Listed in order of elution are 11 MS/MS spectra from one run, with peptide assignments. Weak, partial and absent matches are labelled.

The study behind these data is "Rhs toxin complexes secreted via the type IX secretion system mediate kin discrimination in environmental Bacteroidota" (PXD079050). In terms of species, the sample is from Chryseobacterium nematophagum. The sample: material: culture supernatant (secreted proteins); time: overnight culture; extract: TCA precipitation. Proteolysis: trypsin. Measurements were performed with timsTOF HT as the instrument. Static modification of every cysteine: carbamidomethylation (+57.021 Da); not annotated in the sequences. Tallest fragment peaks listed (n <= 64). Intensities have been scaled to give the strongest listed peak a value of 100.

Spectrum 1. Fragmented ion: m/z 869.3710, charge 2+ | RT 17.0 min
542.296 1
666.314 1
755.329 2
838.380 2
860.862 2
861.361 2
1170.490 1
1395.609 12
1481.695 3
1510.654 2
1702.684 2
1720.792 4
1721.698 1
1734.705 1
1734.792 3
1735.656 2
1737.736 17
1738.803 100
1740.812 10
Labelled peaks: 755.329 y14++, 838.380 y8+, 860.862 precursor-NH3++, 861.361 precursor-NH3++ iso1, 1170.490 y11+, 1395.609 y13+, 1737.736 precursor+
Best match: NNNPQGM(+15.99)QGNTYNGGR (90%)
Modifications: oxidation on M7
Theoretical neutral mass: 1736.7285 Da
Backbone bonds with an ion: 4 of 15
Neutral mass: 1736.727 Da
Order taken from the database: P4-Q5, G6-Q8, G9-R16

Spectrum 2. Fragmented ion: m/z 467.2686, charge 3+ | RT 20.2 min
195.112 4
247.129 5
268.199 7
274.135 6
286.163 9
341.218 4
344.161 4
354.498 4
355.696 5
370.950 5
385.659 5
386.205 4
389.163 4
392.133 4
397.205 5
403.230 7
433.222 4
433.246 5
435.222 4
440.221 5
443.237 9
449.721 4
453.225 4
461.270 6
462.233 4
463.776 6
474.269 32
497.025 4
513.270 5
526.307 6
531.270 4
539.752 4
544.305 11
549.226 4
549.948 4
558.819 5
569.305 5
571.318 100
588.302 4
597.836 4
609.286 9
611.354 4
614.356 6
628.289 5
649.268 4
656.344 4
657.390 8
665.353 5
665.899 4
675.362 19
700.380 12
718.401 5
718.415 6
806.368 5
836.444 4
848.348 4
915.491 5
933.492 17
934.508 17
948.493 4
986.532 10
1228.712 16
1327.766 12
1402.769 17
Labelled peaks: 286.163 y5++, 386.205 y3-NH3+, 403.230 y3+, 461.270 precursor-H2O+++, 463.776 b9++, 474.269 y4+, 571.318 y5+, 614.356 b6+, 915.491 y8+, 986.532 y9+
Best match: ATIKAESKPALDR (99%)
Modifications: none
Theoretical neutral mass: 1398.7831 Da
Backbone bonds with an ion: 6 of 12
Neutral mass: 1398.784 Da
Order taken from the database: A1-K4, S7-K8, L11-R13

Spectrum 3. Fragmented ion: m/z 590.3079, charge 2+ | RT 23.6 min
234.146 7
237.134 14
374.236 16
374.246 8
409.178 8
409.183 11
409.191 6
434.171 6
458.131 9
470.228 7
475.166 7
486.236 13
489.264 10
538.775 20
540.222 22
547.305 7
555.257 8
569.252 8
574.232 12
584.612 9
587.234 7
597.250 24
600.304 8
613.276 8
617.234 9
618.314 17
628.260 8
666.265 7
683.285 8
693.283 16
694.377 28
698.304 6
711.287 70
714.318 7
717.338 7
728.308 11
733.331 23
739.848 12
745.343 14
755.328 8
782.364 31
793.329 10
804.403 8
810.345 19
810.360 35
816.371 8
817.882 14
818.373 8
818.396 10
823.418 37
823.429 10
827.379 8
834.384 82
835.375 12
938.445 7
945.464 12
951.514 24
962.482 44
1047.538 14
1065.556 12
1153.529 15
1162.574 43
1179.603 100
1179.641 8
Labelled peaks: 234.146 y2+, 486.236 b4+, 547.305 y5+, 694.377 y6+, 823.418 y7+, 951.514 y8+, 1047.538 y9-H2O+, 1065.556 y9+, 1179.603 precursor+
Best match: NNKEFEALSK (90%)
Modifications: none
Theoretical neutral mass: 1178.5932 Da
Backbone bonds with an ion: 6 of 9
Neutral mass: 1178.601 Da
Order taken from the database: E6-L8, S9-K10

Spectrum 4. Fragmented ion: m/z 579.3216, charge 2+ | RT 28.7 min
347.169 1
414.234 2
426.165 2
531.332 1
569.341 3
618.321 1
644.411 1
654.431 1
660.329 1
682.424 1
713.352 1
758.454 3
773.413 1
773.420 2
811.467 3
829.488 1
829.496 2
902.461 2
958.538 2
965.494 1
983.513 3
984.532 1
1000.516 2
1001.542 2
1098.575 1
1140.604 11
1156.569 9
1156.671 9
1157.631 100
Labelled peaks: 347.169 y3+, 569.341 b5+, 654.431 a6+, 660.329 y6+, 682.424 b6+, 773.413 y7+, 811.467 b7+, 902.461 y8+, 965.494 b9-H2O+, 983.513 b9+, 1001.542 y9+, 1157.631 precursor+
Best match: RVELALEGDR (90%)
Modifications: none
Theoretical neutral mass: 1156.6200 Da
Backbone bonds with an ion: 8 of 9
Neutral mass: 1156.629 Da
Order taken from the database: G8-D9

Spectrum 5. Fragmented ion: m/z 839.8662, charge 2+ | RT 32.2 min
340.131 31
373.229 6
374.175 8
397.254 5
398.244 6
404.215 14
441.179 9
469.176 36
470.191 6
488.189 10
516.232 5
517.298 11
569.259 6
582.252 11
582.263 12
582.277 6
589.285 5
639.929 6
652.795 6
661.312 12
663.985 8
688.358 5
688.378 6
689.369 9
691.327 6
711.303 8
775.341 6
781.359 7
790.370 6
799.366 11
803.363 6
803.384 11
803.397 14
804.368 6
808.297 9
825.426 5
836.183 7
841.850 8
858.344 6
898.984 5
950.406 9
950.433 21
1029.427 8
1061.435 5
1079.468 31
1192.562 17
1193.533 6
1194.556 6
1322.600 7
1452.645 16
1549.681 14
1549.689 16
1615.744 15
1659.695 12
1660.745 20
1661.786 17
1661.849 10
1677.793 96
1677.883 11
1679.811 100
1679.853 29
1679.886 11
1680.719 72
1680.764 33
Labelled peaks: 340.131 b3-H2O+, 374.175 internal-MEL, 404.215 y4+, 469.176 b4-H2O+, 517.298 y5+, 582.263 b5-H2O+, 652.795 y12-NH3++, 661.312 y12++, 688.358 y7+, 711.303 b6-H2O+, 775.341 y14++, 803.384 y8+, 858.344 b7-H2O+, 950.433 y9+, 1079.468 y10+, 1192.562 y11+, 1452.645 y13+, 1549.689 y14+
Best match: EPMELEM(+15.99)DGNIEGAK (99%)
Modifications: oxidation on M7
Theoretical neutral mass: 1677.7226 Da
Backbone bonds with an ion: 10 of 14
Neutral mass: 1677.718 Da
Order taken from the database: G9-N10, E12-K15

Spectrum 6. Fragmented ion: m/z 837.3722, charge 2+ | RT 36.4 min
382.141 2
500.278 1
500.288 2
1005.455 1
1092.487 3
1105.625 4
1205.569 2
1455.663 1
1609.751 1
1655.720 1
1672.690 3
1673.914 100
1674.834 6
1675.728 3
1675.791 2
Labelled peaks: 382.141 b3+, 500.278 y4+, 1005.455 y8+, 1092.487 y9+, 1205.569 y10+, 1455.663 y12+
Best match: M(+15.99)AYSLSMMENPQQK (90%)
Modifications: oxidation on M1
Theoretical neutral mass: 1672.7259 Da
Backbone bonds with an ion: 6 of 13
Neutral mass: 1672.730 Da
Order taken from the database: M1-A2, M7-N10, P11-K14

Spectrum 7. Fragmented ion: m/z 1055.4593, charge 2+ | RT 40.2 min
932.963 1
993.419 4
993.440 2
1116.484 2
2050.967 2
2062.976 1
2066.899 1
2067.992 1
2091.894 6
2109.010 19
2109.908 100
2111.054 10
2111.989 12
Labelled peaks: 993.419 y8+, 2109.908 precursor+
Best match: EYYFDDKGVPFTDNDER (60%)
Neutral mass: 2108.904 Da

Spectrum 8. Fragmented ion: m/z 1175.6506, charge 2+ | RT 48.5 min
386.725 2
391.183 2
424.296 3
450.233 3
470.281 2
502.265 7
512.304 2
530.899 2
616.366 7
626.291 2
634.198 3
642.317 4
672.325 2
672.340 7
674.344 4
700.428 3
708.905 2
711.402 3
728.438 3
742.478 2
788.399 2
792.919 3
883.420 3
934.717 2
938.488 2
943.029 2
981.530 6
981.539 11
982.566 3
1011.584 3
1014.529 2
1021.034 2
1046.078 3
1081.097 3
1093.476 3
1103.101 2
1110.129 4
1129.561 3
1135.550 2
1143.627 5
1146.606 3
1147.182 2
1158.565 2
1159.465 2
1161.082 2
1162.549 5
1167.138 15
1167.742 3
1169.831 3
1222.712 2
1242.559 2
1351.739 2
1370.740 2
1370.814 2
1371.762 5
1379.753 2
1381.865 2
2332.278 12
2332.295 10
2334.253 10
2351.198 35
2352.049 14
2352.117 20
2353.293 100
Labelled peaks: 450.233 y4-H2O+, 502.265 b4+, 672.340 y6+, 711.402 b6-NH3+, 728.438 b6+, 981.539 y9+, 1014.529 b9+, 1046.078 y19++, 1110.129 y20++, 1167.138 precursor-NH3++, 1222.712 y11+, 1351.739 b12-H2O+
Best match: MKELILNDGNKIPLVGFGTYK (90%)
Modifications: none
Theoretical neutral mass: 2349.2766 Da
Backbone bonds with an ion: 8 of 20
Neutral mass: 2349.287 Da
Order taken from the database: E3-L4, N7-G9, K11-I12, P13-V15, G16-K21

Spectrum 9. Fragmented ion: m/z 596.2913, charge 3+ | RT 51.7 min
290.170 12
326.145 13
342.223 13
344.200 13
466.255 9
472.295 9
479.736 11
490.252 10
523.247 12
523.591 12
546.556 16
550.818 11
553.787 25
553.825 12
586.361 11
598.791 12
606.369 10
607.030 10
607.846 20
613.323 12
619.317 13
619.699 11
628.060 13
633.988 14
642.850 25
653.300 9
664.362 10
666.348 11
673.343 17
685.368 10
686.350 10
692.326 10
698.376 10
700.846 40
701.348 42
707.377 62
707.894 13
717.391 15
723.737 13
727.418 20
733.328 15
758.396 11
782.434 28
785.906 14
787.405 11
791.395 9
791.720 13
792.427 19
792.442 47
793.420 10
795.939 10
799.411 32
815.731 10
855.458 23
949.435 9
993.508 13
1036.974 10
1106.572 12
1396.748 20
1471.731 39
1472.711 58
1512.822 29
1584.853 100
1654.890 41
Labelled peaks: 553.787 y9++, 619.317 y10++, 692.326 y11-NH3++, 700.846 y11++, 701.348 y11++ iso1, 799.411 y6+, 993.508 y8+, 1106.572 y9+, 1471.731 y12+
Best match: SDIAYMLGHLYYANR (90%)
Modifications: none
Theoretical neutral mass: 1785.8508 Da
Backbone bonds with an ion: 6 of 14
Neutral mass: 1785.852 Da
Order taken from the database: S1-I3, G8-H9, L10-R15

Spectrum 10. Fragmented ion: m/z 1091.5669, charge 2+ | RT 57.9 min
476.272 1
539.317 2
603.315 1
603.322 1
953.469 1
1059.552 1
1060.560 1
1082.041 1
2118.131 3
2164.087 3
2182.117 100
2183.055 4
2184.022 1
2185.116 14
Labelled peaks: 476.272 y4+, 539.317 b5-CH4SO+, 603.315 b5+, 953.469 b17-NH3++, 2182.117 precursor+
Best match: DKVIM(+15.99)PTEAMVLNTFESIK (55%)
Neutral mass: 2181.119 Da

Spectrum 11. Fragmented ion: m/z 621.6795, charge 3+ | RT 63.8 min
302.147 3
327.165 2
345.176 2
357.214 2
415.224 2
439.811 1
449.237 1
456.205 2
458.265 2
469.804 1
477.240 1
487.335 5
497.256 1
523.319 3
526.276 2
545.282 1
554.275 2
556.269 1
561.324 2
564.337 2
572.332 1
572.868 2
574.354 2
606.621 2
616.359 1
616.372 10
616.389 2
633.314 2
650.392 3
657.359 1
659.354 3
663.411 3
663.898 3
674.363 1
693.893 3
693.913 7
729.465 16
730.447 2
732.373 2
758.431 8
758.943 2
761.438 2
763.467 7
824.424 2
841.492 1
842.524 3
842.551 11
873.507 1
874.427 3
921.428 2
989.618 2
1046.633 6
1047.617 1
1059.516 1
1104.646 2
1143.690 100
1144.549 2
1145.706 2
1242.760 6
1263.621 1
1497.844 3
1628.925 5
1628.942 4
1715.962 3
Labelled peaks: 449.237 a4+, 477.240 b4+, 487.335 y4+, 616.372 y5+, 650.392 y12++, 657.359 internal-PGFILE, 693.913 y13++, 729.465 y6+, 758.431 y14++, 842.551 y7+, 874.427 b9+, 989.618 y8+, 1046.633 y9+, 1143.690 y10+, 1242.760 y11+, 1497.844 y14-H2O+, 1628.942 y15+, 1715.962 y16+
Best match: FSLESGVPGFILEAIKR (90%)
Modifications: none
Theoretical neutral mass: 1862.0302 Da
Backbone bonds with an ion: 13 of 16
Neutral mass: 1862.017 Da
Order taken from the database: A14-R17